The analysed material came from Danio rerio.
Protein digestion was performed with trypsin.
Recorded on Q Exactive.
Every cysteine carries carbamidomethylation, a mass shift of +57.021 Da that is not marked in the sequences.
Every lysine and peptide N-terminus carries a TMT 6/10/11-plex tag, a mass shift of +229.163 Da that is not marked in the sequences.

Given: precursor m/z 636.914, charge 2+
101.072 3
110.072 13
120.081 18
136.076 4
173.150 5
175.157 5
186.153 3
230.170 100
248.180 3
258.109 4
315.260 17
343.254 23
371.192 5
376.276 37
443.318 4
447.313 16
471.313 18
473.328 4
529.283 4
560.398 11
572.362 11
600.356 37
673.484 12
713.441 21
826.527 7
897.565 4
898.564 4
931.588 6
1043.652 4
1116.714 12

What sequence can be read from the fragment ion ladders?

For precursor m/z 636.914 and charge 2+: neutral mass 1271.813 Da.

y ions, from the C-terminus, starting at water plus a proton (19.018):
y1 376.276: +357.258 = K(+229.16)
y2 447.313: +71.037 = A
y3 560.398: +113.085 = L/I
y4 673.484: +113.086 = L/I
The whole peptide (MH+) lies 599.34 above the last y ion, matching a gap, not read here

Series: b; read from: N-terminus; start: a proton (1.007):
b1 343.254: +342.247 = L/I with the terminal +229.16
b2 471.313: +128.059 = Q
b3 600.356: +129.043 = E
b4 713.441: +113.085 = L/I
b5 826.527: +113.086 = L/I
b6 897.565: +71.038 = A
End of the b ladder to MH+ - H2O: 357.25 = K(+229.16)

Peptide matched to the spectrum: LQELLAK, computed mass 1271.822 Da. The steps do not tell L from I, so the letters chosen there are not shown by the ladders.

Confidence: almost certain, 99%
Fragment matches: 101.072 [Q immonium] | 230.170 [cleaved tag] | 258.109 [internal QE] | 315.260 [a1] | 343.254 [b1] | 371.192 [internal QEL] | 376.276 [y1] | 443.318 [a2] | 447.313 [y2] | 471.313 [b2] | 560.398 [y3] | 572.362 [a3] | 600.356 [b3] | 673.484 [y4] | 713.441 [b4] | 826.527 [b5] | 897.565 [b6] | 898.564 [b6 isotope]